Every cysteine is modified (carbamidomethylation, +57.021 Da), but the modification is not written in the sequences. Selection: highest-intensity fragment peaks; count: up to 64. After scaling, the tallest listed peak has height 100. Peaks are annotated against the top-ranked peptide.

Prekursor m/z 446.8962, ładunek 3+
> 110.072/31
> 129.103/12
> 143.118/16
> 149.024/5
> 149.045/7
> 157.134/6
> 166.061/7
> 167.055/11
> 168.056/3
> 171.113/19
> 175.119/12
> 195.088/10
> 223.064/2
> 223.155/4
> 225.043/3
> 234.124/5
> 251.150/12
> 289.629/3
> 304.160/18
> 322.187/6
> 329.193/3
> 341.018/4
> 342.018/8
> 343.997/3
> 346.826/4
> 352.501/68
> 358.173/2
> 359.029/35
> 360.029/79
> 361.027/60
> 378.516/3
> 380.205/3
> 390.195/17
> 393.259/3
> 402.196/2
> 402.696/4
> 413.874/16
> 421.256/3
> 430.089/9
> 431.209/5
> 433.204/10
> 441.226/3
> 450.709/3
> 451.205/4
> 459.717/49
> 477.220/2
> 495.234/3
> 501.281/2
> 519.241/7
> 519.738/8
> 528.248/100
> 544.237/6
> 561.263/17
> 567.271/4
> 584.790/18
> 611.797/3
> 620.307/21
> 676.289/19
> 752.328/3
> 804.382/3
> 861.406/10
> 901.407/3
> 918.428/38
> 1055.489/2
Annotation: 175.119 [y(1) +R] | 304.160 [y(2) +E] | 433.204 [y(3) +E] | 561.263 [y(4) +Q] | 676.289 [y(5) +D] | 804.382 [y(6) +K] | 402.696 [y(6)(2+)] | 861.406 [y(7) +G] | 431.209 [y(7)(2+)] | 918.428 [y(8) +G] | 459.717 [y(8)(2+)] | 1055.489 [y(9) +H] | 528.248 [y(9)(2+)] | 352.501 [y(9)(3+)] | 584.790 [y(10)(2+) +I] | 390.195 [y(10)(3+)] | 620.307 [y(11)(2+) +A] | 413.874 [y(11)(3+)] | 171.113 [b(2) +VA] | 421.256 [b(4) +IH] | 544.237 [y(4)-17] | 901.407 [y(8)-17] | 450.709 [y(8)-18(2+)] | 451.205 [y(8)-17(2+)] | 519.241 [y(9)-18(2+)] | 519.738 [y(9)-17(2+)] | 611.797 [y(11)-17(2+)] | 143.118 [a(2)] | 393.259 [a(4)] | 195.088 [int(HG)] | 223.155 [int(IH-28)] | 251.150 [int(IH)] | 322.187 [int(AIH)] | 358.173 [int(GGKD)] | 380.205 [int(HGGK)] | 110.072 [immonium H]
Likeliest peptide: VAIHGGKDQEER
P(correct): 99%
Backbone bonds with an ion: 11 of 11; Source protein: Probable ATP-dependent RNA helicase DDX41 (DDX41, Q9UJV9); Species: Homo sapiens; Residues the ladder does not order: none

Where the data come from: Source organism: Homo sapiens. Frag. method: HCD.